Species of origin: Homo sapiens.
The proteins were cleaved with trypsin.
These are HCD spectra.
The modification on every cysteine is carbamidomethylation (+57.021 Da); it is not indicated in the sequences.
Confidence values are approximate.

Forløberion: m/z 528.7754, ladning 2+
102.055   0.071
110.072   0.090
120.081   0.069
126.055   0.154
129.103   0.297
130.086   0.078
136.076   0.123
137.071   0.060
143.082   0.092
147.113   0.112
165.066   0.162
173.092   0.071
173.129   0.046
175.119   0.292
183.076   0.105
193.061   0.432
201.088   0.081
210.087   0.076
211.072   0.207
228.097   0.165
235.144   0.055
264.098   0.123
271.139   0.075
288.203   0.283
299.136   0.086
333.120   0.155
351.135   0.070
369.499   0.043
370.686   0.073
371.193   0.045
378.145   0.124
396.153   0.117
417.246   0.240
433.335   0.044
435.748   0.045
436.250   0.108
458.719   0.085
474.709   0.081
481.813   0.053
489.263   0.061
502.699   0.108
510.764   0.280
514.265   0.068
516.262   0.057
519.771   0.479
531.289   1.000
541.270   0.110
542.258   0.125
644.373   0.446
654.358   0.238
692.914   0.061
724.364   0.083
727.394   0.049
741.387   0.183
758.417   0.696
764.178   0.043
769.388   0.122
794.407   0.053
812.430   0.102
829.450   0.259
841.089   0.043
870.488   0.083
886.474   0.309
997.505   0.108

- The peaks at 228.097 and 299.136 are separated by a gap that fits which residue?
  Gap 71.039: alanine (A), residue mass 71.037.

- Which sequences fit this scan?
  - [Acetyl]-QGANINEIR	99%

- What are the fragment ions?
  102.055 Imm-E, 143.082 a1, 175.119 y1, 210.087 b2-H2O, 211.072 b2-NH3, 228.097 b2, 271.139 a3, 288.203 y2, 299.136 b3, 396.153 b4-NH3, 417.246 y3, 514.265 y4-NH3, 519.771 precursor-H2O++, 531.289 y4, 644.373 y5, 741.387 y6-NH3, 758.417 y6, 812.430 y7-NH3, 829.450 y7, 886.474 y8

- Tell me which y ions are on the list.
  y1, y2, y3, y4, y5, y6, y7 and y8.

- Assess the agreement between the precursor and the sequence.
  Taking 528.7753 as the calculated m/z, the error equals +0.3 ppm.

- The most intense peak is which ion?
  mz=531.289; ion=y4; description=the last 4 residues (NEIR), charge 1+

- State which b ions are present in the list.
  b2 and b3.